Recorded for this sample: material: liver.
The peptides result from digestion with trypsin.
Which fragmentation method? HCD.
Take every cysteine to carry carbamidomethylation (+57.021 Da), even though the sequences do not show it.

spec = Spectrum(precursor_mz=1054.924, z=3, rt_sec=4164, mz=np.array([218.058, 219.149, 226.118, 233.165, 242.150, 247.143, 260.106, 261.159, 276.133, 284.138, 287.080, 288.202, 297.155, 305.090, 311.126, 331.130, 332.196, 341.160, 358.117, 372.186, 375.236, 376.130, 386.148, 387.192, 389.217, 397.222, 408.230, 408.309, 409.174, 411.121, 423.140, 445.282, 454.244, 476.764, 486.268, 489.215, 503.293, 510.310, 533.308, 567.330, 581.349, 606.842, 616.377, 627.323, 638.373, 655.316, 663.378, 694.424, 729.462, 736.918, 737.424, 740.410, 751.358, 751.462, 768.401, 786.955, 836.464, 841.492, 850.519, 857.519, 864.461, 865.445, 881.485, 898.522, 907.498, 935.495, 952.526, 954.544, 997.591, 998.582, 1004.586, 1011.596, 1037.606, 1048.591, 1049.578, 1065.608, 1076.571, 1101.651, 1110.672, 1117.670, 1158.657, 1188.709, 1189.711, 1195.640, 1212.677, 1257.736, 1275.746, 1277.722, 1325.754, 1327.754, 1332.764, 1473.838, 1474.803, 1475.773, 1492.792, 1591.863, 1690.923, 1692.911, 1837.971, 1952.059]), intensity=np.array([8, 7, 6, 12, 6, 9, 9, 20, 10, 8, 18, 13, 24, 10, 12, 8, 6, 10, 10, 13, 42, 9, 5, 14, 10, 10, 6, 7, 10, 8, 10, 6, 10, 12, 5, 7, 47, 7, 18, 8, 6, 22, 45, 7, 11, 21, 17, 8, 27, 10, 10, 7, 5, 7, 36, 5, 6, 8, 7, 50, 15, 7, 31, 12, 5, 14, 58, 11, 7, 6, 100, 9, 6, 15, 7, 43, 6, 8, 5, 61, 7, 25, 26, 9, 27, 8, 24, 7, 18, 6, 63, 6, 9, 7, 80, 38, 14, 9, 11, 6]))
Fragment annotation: no assignments
Best match: none found
Observed mass: 3161.750 Da